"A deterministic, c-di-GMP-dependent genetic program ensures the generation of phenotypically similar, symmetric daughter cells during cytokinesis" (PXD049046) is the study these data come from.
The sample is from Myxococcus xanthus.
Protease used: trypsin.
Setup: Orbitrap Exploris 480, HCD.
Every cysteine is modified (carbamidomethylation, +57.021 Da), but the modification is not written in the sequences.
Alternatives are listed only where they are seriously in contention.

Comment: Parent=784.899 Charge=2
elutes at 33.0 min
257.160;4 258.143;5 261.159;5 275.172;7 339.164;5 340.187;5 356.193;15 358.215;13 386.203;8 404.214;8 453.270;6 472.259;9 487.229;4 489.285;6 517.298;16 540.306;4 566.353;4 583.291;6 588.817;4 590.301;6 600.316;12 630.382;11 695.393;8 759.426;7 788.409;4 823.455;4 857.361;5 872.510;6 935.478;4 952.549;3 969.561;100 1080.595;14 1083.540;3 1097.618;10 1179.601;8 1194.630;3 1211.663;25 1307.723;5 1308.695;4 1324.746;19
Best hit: LFEPFFTTK(bio)GR (prob. 40%); else none of these (prob. 60%)
Interpreted peaks: 261.159 = b2; 590.301 = y8 2+; 788.409 = y5; 935.478 = y6; 1179.601 = y8